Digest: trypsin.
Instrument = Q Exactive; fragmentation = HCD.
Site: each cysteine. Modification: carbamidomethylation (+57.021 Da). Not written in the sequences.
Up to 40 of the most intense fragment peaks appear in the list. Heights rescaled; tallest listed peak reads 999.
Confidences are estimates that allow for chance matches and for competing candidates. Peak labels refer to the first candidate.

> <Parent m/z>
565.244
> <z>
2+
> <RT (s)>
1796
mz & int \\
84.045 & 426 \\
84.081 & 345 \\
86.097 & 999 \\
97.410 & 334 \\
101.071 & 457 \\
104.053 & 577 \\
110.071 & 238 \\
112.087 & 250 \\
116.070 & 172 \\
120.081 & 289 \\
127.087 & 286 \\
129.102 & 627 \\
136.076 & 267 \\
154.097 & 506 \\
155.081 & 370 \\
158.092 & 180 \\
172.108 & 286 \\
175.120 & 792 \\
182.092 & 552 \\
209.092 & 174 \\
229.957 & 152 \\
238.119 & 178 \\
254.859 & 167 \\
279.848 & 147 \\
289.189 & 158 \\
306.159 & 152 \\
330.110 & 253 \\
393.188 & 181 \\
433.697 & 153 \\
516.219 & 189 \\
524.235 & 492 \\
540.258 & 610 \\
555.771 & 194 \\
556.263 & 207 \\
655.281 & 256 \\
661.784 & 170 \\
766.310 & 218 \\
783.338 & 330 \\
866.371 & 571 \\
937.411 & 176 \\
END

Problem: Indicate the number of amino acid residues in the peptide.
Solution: The peptide is 9 residues long.

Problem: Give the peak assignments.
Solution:
175.12: y1 +R
306.16: y2 +M
393.19: y3 +S
540.26: y4 +F
655.28: y5 +D
783.34: y6 +Q
158.09: y1-NH3
766.31: y6-NH3
937.41: y8-CH4SO
182.09: b2-H2O
330.11: b3-NH3
101.07: a1
172.11: a2
84.05: Q-NH3 immonium
104.05: M immonium
112.09: R-NH3 immonium
120.08: F immonium

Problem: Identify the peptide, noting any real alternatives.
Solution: QAM[Oxidation]QDFSMR
Match probability: 99%
Alternative assignments: none found